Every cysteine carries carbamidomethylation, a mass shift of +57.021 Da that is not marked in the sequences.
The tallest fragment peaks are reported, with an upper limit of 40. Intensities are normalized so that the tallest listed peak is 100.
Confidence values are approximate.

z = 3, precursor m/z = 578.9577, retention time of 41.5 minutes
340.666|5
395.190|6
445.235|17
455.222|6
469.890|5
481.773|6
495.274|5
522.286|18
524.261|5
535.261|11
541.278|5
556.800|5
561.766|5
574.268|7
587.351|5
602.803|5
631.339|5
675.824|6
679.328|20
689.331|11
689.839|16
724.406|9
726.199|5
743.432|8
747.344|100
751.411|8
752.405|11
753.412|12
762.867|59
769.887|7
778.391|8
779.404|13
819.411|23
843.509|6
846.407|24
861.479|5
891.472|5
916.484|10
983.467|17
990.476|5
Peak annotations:
b8(2+) 445.235
y4 535.261
y12(2+) 689.331
y12(2+) M+1 689.839
a7 724.406
y6 747.344
b7 752.405
y13(2+) 762.867
y14(2+) 819.411
y7 846.407
y8 983.467
Putative peptide: PIFGSLHHVPDLSCR (very high)
Chemical formula: C77H119N23O21S
Mass error: -9.1 ppm
Species: Homo sapiens
Order not shown by the fragments: G4-H7, P10-D11, L12-R15

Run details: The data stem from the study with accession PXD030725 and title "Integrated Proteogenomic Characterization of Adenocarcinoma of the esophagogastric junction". The sample was prepared from Homo sapiens. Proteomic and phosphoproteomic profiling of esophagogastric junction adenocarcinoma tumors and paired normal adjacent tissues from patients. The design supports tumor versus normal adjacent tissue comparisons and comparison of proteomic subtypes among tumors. The sample: material: esophagogastric junction tissue. The protein sample was treated with trypsin for digestion. Analysis was carried out on autoflex.